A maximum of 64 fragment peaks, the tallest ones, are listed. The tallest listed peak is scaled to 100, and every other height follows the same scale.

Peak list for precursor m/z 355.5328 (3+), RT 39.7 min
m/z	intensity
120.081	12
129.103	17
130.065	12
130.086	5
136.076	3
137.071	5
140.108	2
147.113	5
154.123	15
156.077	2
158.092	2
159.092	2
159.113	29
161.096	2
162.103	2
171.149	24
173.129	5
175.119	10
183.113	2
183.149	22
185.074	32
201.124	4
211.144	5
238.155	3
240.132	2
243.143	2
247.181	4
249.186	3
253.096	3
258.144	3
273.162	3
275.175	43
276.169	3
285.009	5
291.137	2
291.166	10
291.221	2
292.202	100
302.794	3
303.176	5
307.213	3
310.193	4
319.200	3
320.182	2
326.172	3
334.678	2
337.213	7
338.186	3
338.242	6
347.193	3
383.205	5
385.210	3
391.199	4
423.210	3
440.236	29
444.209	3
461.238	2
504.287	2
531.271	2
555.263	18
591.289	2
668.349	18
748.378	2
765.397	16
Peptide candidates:
1. ISVPLDHQR	near certain, 99%
Elemental formula: C46H77N15O14 | Monoisotopic mass: 1063.5774 Da | Error: -0.8 ppm | Bond coverage: 7 of 8 | Observed mass: 1063.577 Da | Order not fixed by the main ion series: I1-S2
Fragment assignments:
120.081	12	none
129.103	17	none
130.065	12	none
130.086	5	none
136.076	3	none
137.071	5	none
140.108	2	none
147.113	5	none
154.123	15	none
156.077	2	none
158.092	2	y1-NH3
159.092	2	none
159.113	29	none
161.096	2	none
162.103	2	none
171.149	24	none
173.129	5	a2
175.119	10	y1
183.113	2	b2-H2O
183.149	22	none
185.074	32	none
201.124	4	b2
211.144	5	none
238.155	3	none
240.132	2	none
243.143	2	none
247.181	4	none
249.186	3	none
253.096	3	none
258.144	3	none
273.162	3	none
275.175	43	none
276.169	3	none
285.009	5	none
291.137	2	none
291.166	10	none
291.221	2	none
292.202	100	none
302.794	3	none
303.176	5	y2
307.213	3	none
310.193	4	none
319.200	3	none
320.182	2	none
326.172	3	internal PLD
334.678	2	y5++
337.213	7	none
338.186	3	none
338.242	6	none
347.193	3	none
383.205	5	y6++
385.210	3	none
391.199	4	none
423.210	3	y3-NH3
440.236	29	y3
444.209	3	none
461.238	2	none
504.287	2	none
531.271	2	none
555.263	18	y4
591.289	2	internal PLDHQ
668.349	18	y5
748.378	2	y6-NH3
765.397	16	y6

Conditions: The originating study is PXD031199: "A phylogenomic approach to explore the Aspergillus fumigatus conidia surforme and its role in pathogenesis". Sample details: material: conidial surface peptides (trypsin shaving); medium: potato dextrose agar. Protein cleavage by trypsin. These spectra were measured on Q Exactive HF.